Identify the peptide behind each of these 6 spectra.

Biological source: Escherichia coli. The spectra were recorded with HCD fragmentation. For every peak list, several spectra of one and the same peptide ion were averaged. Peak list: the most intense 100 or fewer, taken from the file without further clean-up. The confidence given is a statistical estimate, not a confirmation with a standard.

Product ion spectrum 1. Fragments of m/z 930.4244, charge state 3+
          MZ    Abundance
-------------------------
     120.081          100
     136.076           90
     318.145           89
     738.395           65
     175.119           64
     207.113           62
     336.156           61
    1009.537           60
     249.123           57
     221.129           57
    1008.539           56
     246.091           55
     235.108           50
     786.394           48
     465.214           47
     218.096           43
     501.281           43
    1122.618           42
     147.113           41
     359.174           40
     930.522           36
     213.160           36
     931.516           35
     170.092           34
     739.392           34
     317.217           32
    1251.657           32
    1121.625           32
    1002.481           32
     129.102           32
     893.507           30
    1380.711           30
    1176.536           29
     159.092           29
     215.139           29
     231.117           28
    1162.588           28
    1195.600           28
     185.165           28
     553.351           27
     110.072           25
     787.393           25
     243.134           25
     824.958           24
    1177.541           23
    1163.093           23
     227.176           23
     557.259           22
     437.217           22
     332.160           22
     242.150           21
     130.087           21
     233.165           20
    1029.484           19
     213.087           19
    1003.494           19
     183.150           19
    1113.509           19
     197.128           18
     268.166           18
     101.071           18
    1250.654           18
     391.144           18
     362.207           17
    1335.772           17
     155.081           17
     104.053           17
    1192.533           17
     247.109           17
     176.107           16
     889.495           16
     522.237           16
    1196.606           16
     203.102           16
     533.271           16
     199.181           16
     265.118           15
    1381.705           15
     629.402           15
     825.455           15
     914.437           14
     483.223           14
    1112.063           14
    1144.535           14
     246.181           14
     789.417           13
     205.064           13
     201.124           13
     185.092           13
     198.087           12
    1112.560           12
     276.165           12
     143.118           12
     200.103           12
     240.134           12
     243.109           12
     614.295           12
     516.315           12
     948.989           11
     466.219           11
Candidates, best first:
1. AYTFIWGM(ox)VGEN(deam)QVFDDMDHVAVK | 0.85
Monoisotopic mass: 2788.2513 Da; Protein's organism: Escherichia coli
Peaks accounted for: 120.081 = F immonium | 136.076 = Y immonium | 318.145 = b3-H2O | 207.113 = a2 | 336.156 = b3 | 235.108 = b2 | 465.214 = b4-H2O | 147.113 = y1 | 317.217 = y3 | 129.102 = y1-H2O | 1176.536 = y10 | 159.092 = W immonium | 553.351 = y5 | 110.072 = H immonium | 1177.541 = y10 M+1 | 130.087 = y1-NH3 | 101.071 = Q immonium | 391.144 = internal-WGM(ox) | 362.207 = internal-TFI | 104.053 = M immonium | 914.437 = y8 | 483.223 = b4 | 246.181 = y2 | 466.219 = b4-H2O M+1

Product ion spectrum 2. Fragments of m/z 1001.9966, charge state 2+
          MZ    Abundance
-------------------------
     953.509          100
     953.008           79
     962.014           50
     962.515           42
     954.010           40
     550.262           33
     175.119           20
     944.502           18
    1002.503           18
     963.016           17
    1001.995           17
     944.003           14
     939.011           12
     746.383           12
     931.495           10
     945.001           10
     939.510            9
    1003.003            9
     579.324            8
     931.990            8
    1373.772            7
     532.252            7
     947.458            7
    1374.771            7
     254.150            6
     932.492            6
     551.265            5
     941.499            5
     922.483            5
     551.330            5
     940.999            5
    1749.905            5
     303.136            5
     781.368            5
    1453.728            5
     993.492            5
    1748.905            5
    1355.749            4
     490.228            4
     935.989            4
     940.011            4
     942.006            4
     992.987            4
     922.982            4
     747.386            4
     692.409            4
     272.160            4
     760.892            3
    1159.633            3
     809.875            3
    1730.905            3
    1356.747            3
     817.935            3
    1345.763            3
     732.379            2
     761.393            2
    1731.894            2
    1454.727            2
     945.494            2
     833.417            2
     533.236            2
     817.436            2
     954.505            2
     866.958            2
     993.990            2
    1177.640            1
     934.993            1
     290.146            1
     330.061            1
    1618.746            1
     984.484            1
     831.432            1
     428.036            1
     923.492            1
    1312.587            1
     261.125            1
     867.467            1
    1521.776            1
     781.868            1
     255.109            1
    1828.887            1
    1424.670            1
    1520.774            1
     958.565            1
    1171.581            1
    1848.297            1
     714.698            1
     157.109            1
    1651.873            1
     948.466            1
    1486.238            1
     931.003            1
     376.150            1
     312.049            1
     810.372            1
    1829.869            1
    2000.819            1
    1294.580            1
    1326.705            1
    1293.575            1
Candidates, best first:
1. ATVLGH(ph)IQRGGSPVPYDR | 0.99
Monoisotopic mass: 2001.9786 Da; Protein's organism: Escherichia coli
Peaks accounted for: 953.509 = precursor-H3PO4++ M+1 | 953.008 = precursor-H3PO4++ | 954.010 = precursor-H3PO4++ M+2 | 550.262 = y4 | 175.119 = y1 | 1002.503 = precursor++ M+1 | 1001.995 = precursor++ | 746.383 = y6 | 1003.003 = precursor++ M+2 | 532.252 = y4-H2O | 947.458 = y9 | 254.150 = b3-H2O | 551.265 = y4 M+1 | 781.368 = y13++ | 1453.728 = b14 | 993.492 = precursor-H2O++ M+1 | 992.987 = precursor-H2O++ | 747.386 = y6 M+1 | 272.160 = b3 | 809.875 = y14++ | 1454.727 = b14 M+1 | 833.417 = y7 | 533.236 = y4-NH3 | 954.505 = precursor-H3PO4++ M+3 | 993.990 = precursor-H2O++ M+2 | 290.146 = y2 | 1618.746 = y14 | 261.125 = internal-PY | 781.868 = y13++ M+1 | 1828.887 = b17 | 157.109 = y1-H2O | 948.466 = y9 M+1 | 376.150 = internal-PYD | 810.372 = y14++ M+1 | 1829.869 = b17 M+1

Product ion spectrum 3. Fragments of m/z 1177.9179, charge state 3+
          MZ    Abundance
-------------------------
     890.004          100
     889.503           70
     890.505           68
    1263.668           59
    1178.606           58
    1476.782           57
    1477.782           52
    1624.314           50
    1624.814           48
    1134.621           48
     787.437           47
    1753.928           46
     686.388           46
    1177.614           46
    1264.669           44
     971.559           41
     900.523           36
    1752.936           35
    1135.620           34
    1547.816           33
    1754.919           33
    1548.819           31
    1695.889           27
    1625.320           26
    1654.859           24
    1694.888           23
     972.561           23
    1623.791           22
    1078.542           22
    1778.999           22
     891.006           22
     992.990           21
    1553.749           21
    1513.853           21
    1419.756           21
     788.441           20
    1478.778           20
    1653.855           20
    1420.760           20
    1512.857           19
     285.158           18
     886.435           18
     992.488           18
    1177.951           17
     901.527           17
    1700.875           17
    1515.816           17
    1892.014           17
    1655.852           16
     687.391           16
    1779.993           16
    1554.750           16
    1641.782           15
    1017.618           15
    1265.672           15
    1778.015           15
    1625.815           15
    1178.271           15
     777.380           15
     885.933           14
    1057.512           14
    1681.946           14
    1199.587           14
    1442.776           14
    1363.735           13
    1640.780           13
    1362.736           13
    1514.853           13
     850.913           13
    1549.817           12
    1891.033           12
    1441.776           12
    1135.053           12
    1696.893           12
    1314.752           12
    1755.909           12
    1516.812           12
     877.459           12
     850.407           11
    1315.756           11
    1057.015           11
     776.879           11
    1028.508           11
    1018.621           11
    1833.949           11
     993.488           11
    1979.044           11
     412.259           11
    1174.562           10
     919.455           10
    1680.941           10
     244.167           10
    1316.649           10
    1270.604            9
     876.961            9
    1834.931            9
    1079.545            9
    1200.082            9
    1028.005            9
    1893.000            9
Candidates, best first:
1. AN(deam)VPGGASFKDHDTGVSPVFAGGVEYAITPEIATR | 0.90
Monoisotopic mass: 3530.7318 Da
Peaks accounted for: 1263.668 = y11 | 1476.782 = y14 | 1477.782 = y14 M+1 | 1134.621 = y10 | 787.437 = y7 | 686.388 = y6 | 1264.669 = y11 M+1 | 971.559 = y9 | 900.523 = y8 | 1135.620 = y10 M+1 | 1547.816 = y15 | 1548.819 = y15 M+1 | 1695.889 = y16 M+1 | 1694.888 = y16 | 972.561 = y9 M+1 | 1419.756 = y13 | 788.441 = y7 M+1 | 1478.778 = y14 M+2 | 1420.760 = y13 M+1 | 285.158 = internal-AGGV | 901.527 = y8 M+1 | 1892.014 = y18 M+1 | 687.391 = y6 M+1 | 1641.782 = b17 | 1265.672 = y11 M+2 | 1057.512 = b22++ M+1 | 1199.587 = b25++ | 1363.735 = y12 M+1 | 1362.736 = y12 | 1549.817 = y15 M+2 | 1891.033 = y18 | 1135.053 = b24++ | 1696.893 = y16 M+2 | 1057.015 = b22++ | 919.455 = b19++ | 1316.649 = b27++ | 1200.082 = b25++ M+1 | 1893.000 = y18 M+2

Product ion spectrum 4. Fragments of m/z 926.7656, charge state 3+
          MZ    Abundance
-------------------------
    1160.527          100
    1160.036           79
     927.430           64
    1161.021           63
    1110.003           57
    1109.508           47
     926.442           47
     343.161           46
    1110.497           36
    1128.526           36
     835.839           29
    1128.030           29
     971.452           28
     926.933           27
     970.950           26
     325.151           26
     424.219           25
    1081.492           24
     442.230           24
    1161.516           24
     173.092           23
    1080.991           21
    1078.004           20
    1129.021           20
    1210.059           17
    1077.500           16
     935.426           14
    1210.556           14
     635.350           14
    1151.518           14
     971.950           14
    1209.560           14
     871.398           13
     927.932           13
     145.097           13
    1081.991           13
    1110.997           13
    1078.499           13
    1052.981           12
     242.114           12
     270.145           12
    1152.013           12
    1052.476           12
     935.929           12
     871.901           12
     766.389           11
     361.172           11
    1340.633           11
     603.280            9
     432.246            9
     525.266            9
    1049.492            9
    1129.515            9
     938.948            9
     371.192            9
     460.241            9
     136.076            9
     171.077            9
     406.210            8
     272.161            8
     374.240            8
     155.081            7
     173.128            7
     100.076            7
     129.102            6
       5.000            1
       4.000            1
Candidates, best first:
1. ATSTVTGGYAQSDAQGQM(ox)NKMGGFNLK | 0.95
Monoisotopic mass: 2777.2749 Da; Protein's organism: Escherichia coli
Peaks accounted for: 1160.527 = y22++ M+1 | 1160.036 = y22++ | 1161.021 = y22++ M+2 | 1110.003 = y21++ M+1 | 1109.508 = y21++ | 343.161 = b4-H2O | 1110.497 = y21++ M+2 | 1128.526 = y22-CH4SO++ M+1 | 1128.030 = y22-CH4SO++ | 971.452 = y18++ M+1 | 970.950 = y18++ | 1081.492 = y20++ M+1 | 442.230 = b5-H2O | 1161.516 = y22++ M+3 | 173.092 = b2 | 1080.991 = y20++ | 1078.004 = y21-CH4SO++ M+1 | 1129.021 = y22-CH4SO++ M+2 | 1210.059 = y23++ M+1 | 1077.500 = y21-CH4SO++ | 935.426 = y17++ | 1210.556 = y23++ M+2 | 635.350 = y6 | 1151.518 = y22-NH3++ | 971.950 = y18++ M+2 | 1209.560 = y23++ | 871.398 = y16++ | 145.097 = a2 | 1081.991 = y20++ M+2 | 1110.997 = y21++ M+3 | 1078.499 = y21-CH4SO++ M+2 | 1052.981 = y19++ M+1 | 242.114 = b3-H2O | 1152.013 = y22-NH3++ M+1 | 1052.476 = y19++ | 935.929 = y17++ M+1 | 871.901 = y16++ M+1 | 766.389 = y7 | 361.172 = b4 | 1340.633 = y12 | 432.246 = a5 | 1129.515 = y22-CH4SO++ M+3 | 938.948 = y18-CH4SO++ | 460.241 = b5 | 136.076 = Y immonium | 374.240 = y3 | 155.081 = b2-H2O | 129.102 = y1-H2O

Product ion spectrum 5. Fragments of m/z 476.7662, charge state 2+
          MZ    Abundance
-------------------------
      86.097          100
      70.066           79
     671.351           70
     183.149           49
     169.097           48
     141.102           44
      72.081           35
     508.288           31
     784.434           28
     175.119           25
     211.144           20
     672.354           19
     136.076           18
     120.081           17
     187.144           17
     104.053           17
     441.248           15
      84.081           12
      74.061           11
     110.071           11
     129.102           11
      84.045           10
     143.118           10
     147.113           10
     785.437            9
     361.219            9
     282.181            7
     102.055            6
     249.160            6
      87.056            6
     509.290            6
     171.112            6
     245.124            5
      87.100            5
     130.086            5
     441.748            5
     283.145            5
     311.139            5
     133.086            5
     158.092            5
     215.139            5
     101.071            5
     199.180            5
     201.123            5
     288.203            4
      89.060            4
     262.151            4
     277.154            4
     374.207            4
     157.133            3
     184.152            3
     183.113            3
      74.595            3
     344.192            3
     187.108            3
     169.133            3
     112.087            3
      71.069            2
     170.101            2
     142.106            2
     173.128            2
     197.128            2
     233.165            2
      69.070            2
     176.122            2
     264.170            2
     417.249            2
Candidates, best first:
1. APIYFVSR | 0.99
Monoisotopic mass: 951.5178 Da; Protein's organism: Escherichia coli
Peaks accounted for: 86.097 = L/I immonium | 70.066 = P immonium | 671.351 = y5 | 183.149 = internal-PI-CO | 169.097 = b2 | 141.102 = a2 | 72.081 = V immonium | 508.288 = y4 | 784.434 = y6 | 175.119 = y1 | 211.144 = internal-PI | 672.354 = y5 M+1 | 136.076 = Y immonium | 120.081 = F immonium | 441.248 = y7++ | 785.437 = y6 M+1 | 361.219 = y3 | 282.181 = b3 | 249.160 = internal-IY-CO | 509.290 = y4 M+1 | 245.124 = y2-NH3 | 87.100 = L/I immonium M+1 | 441.748 = y7++ M+1 | 283.145 = internal-YF-CO | 311.139 = internal-YF | 158.092 = y1-NH3 | 262.151 = y2 | 277.154 = internal-IY | 374.207 = internal-PIY | 184.152 = internal-PI-CO M+1 | 344.192 = y3-NH3 | 187.108 = internal-VS | 112.087 = R-NH3 immonium | 71.069 = P immonium M+1 | 170.101 = b2 M+1 | 142.106 = a2 M+1 | 176.122 = y1 M+1 | 264.170 = b3-H2O

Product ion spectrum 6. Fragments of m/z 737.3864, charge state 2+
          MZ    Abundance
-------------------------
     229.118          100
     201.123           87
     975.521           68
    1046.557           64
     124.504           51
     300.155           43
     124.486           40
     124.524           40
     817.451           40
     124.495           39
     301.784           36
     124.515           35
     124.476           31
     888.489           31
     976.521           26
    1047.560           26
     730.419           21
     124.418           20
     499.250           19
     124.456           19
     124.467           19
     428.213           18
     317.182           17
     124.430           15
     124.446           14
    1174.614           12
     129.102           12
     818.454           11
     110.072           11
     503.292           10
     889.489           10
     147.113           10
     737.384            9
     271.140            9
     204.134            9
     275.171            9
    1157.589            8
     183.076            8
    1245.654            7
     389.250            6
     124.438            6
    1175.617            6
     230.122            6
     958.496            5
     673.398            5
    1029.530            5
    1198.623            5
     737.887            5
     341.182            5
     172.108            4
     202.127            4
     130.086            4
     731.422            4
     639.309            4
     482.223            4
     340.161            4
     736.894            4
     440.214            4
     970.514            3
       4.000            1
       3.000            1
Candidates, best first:
1. DLAQASASGGLNNKK | 0.99
Monoisotopic mass: 1472.7583 Da
Peaks accounted for: 229.118 = b2 | 201.123 = a2 | 975.521 = y10 | 1046.557 = y11 | 300.155 = b3 | 817.451 = y8 | 888.489 = y9 | 976.521 = y10 M+1 | 1047.560 = y11 M+1 | 730.419 = y7 | 499.250 = b5 | 428.213 = b4 | 1174.614 = y12 | 129.102 = y1-H2O | 818.454 = y8 M+1 | 503.292 = y4 | 889.489 = y9 M+1 | 147.113 = y1 | 737.384 = precursor++ | 271.140 = internal-AQA | 1157.589 = y12-NH3 | 1245.654 = y13 | 389.250 = y3 | 1175.617 = y12 M+1 | 230.122 = b2 M+1 | 958.496 = y10-NH3 | 673.398 = y6 | 1029.530 = y11-NH3 | 737.887 = precursor++ M+1 | 202.127 = a2 M+1 | 130.086 = y1-NH3 | 731.422 = y7 M+1 | 639.309 = b7-H2O | 482.223 = b5-NH3